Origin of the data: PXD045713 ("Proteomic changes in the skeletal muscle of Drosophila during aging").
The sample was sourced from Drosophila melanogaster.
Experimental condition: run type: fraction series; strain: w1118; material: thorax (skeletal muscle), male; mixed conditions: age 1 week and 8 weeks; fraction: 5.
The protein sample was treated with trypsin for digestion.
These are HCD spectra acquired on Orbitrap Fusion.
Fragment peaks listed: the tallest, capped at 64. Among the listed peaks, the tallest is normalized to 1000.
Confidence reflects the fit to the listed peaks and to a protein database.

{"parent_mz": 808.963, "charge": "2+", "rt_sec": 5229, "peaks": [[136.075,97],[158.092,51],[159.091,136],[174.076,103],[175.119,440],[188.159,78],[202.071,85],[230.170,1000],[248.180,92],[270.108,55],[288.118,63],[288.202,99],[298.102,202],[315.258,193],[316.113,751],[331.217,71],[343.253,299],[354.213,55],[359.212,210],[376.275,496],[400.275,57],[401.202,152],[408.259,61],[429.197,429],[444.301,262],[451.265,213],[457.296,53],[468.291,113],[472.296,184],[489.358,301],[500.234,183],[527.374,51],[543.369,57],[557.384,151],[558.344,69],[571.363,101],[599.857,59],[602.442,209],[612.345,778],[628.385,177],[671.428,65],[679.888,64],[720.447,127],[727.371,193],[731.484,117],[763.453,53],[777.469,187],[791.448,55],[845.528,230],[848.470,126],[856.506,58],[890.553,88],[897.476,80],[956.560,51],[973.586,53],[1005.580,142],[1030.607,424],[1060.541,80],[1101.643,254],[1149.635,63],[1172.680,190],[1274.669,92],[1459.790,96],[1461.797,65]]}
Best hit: (tmt)-LTLYGIDGSPPVR
Assignment confidence: very strong, 99%
Modified residues: a TMT 6/10/11-plex tag on the N-terminus
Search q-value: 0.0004
Protein match: FI01423p (GstE3, A1ZB68)
Residues: 4-16
Residues the ladder does not order: G8-S9, P10-V12
What each peak is:
mz,ion
136.075,Y immonium
158.092,y1-NH3
175.119,y1
230.170,tag ion
315.258,a1
343.253,b1
354.213,y3-NH3
444.301,b2
451.265,y4-NH3
468.291,y4
557.384,b3
612.345,y6
720.447,b4
727.371,y7
777.469,b5
890.553,b6
897.476,y9
1005.580,b7
1060.541,y10
1149.635,b9
1274.669,y12